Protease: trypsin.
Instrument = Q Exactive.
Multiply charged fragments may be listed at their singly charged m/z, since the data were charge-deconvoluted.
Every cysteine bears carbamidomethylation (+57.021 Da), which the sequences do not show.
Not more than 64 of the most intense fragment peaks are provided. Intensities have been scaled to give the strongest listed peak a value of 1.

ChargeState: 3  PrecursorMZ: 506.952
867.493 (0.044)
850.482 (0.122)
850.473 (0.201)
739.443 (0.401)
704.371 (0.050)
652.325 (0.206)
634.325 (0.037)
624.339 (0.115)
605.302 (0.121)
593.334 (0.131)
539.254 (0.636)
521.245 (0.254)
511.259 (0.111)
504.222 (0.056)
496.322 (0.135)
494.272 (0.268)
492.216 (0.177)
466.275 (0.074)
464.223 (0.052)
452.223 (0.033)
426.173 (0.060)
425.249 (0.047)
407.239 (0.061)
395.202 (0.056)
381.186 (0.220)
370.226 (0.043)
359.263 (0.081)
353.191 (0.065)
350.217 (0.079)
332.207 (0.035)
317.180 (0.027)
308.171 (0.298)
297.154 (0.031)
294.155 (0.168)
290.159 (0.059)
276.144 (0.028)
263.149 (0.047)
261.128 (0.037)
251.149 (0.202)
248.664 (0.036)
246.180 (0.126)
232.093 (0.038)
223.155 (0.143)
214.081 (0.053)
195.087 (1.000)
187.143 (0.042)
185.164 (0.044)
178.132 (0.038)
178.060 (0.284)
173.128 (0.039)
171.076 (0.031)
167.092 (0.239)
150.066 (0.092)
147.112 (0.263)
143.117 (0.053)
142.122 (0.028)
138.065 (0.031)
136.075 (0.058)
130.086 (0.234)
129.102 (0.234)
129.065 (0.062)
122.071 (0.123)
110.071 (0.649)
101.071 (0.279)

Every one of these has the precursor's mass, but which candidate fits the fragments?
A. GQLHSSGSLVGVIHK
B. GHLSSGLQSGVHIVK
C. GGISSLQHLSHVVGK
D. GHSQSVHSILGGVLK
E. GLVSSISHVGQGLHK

Answer: B

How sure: 0.99
Fragment matches: 195.087 = b2 | 110.071 = imm(H) | 539.254 = b6 | 739.443 = y7 | 308.171 = b3 | 101.071 = imm(Q) | 147.112 = y1 | 521.245 = b6-H2O | 167.092 = a2 | 129.102 = y1-H2O | 130.086 = y1-NH3 | 381.186 = internal-SGVH | 251.149 = internal-HL | 294.155 = internal-GVH | 223.155 = internal-HL-CO | 496.322 = y4 | 246.180 = y2 | 850.482 = y8-NH3 | 511.259 = a6 | 359.263 = y3 | 350.217 = internal-VHI | 407.239 = internal-GVHI | 290.159 = b3-H2O | 395.202 = b4 | 214.081 = internal-SSG-H2O | 464.223 = b5-H2O | 425.249 = y8-H2O 2+ | 867.493 = y8 | 370.226 = y7 2+ | 232.093 = internal-SSG | 261.128 = b6-H2O 2+ | 634.325 = b7-H2O | 248.664 = y4 2+